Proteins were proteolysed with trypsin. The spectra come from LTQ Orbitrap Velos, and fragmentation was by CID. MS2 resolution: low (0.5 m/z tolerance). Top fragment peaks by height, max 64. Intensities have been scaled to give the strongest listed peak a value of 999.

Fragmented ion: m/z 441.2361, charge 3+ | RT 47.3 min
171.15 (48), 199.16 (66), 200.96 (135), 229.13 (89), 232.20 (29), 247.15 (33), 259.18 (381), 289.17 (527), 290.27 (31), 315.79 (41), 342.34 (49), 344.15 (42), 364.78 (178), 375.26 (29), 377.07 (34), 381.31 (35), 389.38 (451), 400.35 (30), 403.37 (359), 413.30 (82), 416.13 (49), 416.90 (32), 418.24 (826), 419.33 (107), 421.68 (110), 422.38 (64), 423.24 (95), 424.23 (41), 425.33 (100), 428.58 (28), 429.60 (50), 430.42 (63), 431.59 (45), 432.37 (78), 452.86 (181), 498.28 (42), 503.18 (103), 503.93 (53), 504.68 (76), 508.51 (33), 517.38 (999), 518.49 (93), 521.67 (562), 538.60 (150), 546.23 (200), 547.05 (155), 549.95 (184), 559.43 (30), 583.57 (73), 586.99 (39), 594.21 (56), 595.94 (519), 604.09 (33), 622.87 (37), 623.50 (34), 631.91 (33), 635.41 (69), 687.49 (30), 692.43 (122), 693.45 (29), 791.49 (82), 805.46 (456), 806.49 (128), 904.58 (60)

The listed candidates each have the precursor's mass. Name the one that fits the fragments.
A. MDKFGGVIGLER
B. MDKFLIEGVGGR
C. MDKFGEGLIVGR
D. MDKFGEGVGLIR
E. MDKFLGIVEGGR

E fits best. How many b and y ions match? 11 for A, 12 for B, 8 for C, 9 for D and 20 for E.

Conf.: high, 99%
Marked peaks: 517.38 y5 or b9²⁺, 418.24 y4, 289.17 y3, 595.94 y11²⁺, 805.46 b7, 259.18 y5²⁺, 403.37 b7²⁺, 546.23 b10²⁺, 452.86 b8²⁺, 538.60 y10²⁺, 806.49 b7+i, 692.43 b6, 419.33 y4+i, 229.13 b2-H2O, 635.41 b5, 904.58 b8, 344.15 y7²⁺, 315.79 y6²⁺, 247.15 b2, 687.49 y7, 232.20 y2, 375.26 b3, 693.45 b6+i